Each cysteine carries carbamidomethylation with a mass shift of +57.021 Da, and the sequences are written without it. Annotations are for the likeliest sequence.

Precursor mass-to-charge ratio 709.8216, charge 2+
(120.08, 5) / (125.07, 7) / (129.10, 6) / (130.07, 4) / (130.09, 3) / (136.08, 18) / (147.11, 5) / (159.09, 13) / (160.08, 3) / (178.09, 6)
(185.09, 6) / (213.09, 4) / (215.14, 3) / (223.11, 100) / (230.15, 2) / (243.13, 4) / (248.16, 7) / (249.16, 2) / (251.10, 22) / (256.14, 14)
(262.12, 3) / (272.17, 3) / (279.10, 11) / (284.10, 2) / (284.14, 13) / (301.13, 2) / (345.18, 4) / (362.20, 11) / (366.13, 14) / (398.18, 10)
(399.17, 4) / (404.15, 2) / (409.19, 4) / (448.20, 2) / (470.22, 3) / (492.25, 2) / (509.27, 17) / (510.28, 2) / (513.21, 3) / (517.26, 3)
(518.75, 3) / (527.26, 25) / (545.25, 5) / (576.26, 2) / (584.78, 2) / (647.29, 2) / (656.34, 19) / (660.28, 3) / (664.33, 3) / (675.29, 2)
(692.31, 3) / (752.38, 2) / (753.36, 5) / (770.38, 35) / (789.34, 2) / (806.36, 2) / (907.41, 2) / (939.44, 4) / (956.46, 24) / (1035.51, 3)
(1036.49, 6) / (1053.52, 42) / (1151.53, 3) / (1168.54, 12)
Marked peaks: 147.11 -> y1, 248.16 -> y2, 362.20 -> y3, 509.27 -> y4, 656.34 -> y5, 770.38 -> y6, 956.46 -> y7, 1053.52 -> y8, 527.26 -> y8 2+, 1168.54 -> y9, 584.78 -> y9 2+, 251.10 -> b2, 366.13 -> b3, 129.10 -> y1-H2O, 130.09 -> y1-NH3, 230.15 -> y2-H2O, 345.18 -> y3-NH3, 492.25 -> y4-NH3, 752.38 -> y6-H2O, 753.36 -> y6-NH3, 939.44 -> y7-NH3, 470.22 -> y7-NH3 2+, 1035.51 -> y8-H2O, 1036.49 -> y8-NH3, 518.75 -> y8-NH3 2+, 576.26 -> y9-NH3 2+, 223.11 -> a2, 185.09 -> internal-DP-CO, 213.09 -> internal-DP, 256.14 -> internal-PW-CO, 262.12 -> internal-NF, 279.10 -> internal-YD, 284.14 -> internal-PW, 301.13 -> internal-WN, 398.18 -> internal-PWN, 399.17 -> internal-DPW, 409.19 -> internal-NFF, 448.20 -> internal-WNF, 513.21 -> internal-DPWN, 545.25 -> internal-PWNF, 806.36 -> internal-PWNFFN, 120.08 -> immonium F, 136.08 -> immonium Y, 159.09 -> immonium W
Top hit: SYDPWNFFNTK
Conf.: firm
Modified residues: none; Elemental formula: C68H87N15O19; Explained intensity: 89%; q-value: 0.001; Protein match: B-1,4-endoglucanase (PBR_0368, D8DY19); Location: 662-672; Species: Segatella baroniae; Observed mass: 1417.629 Da; Termini: one end was not made by the enzyme; Order taken from the database: S1-Y2

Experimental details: Species: Segatella baroniae B14. Sample conditions: strain: B14; material: cells; medium: M2-B. Cleaved with trypsin. Precursors were fragmented using HCD; instrument: Q Exactive HF.